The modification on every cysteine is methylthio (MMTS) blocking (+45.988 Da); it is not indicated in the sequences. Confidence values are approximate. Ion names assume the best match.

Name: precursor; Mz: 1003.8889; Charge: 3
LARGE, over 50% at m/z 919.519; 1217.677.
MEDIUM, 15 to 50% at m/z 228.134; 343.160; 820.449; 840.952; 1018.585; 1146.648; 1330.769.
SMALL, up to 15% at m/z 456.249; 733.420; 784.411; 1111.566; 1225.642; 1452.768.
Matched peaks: 733.42: y7 | 820.45: y8 | 919.52: y9 | 1018.59: y10 | 1146.65: y11 | 1217.68: y12 | 1330.77: y13 | 228.13: b2 | 343.16: b3 | 456.25: b4 | 1225.64: b11 | 1452.77: b13
Peptide: NLDIPRPSFANLNNLIAQVVSSVTASLR (90%)
Modifications: none | Elemental formula: C132H221N39O41 | Error: +1.4 ppm | Matched intensity: 92% | Bond coverage: 12 of 27 | Neutral mass: 3008.645 Da | Residues whose order the peaks leave open: N1-L2, P5-N11, L12-N13, N14-L15, S22-R28

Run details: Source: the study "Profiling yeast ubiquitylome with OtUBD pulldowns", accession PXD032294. The sample material stems from Saccharomyces cerevisiae. Cleaved with trypsin. The mass spectrometer was Q Exactive.